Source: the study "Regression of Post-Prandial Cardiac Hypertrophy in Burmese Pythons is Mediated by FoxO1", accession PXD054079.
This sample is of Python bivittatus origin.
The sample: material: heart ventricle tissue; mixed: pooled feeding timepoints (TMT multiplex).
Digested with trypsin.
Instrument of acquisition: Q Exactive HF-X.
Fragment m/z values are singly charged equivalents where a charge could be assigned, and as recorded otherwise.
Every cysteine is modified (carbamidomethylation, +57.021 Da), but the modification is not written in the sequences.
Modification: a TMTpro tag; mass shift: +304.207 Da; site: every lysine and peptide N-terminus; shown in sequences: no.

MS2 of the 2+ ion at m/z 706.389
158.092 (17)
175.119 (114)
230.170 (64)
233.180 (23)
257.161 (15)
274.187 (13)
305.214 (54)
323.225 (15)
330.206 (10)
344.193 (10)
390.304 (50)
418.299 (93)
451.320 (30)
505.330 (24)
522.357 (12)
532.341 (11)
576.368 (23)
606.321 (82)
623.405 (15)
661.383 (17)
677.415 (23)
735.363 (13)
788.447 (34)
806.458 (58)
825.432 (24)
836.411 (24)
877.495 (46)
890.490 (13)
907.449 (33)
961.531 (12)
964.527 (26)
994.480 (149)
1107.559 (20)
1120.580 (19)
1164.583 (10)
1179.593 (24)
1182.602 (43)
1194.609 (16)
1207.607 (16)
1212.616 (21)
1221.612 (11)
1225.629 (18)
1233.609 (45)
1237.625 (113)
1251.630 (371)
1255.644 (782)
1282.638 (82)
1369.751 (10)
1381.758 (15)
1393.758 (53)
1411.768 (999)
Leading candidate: ISATEASSSVR (0.99)
Modified residues: only the fixed ones | Molecular formula: C52[13C]7H103N15[15N]2O22 | Monoisotopic mass: 1410.7639 Da | Cleavages seen: 9 of 10 | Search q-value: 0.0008 | From protein: Titin (TTN, A0A9F5I8Y1)
Identified fragments: 158.092 is y1-NH3, 175.119 is y1, 257.161 is y2-NH3, 274.187 is y2, 305.214 is tag ion, 344.193 is y3-NH3, 390.304 is a1, 418.299 is b1, 505.330 is b2, 576.368 is b3, 606.321 is y6, 677.415 is b4, 735.363 is y7, 788.447 is b5-H2O, 806.458 is b5, 836.411 is y8, 877.495 is b6, 907.449 is y9, 964.527 is b7, 994.480 is y10, 1120.580 is b9-H2O, 1411.768 is precursor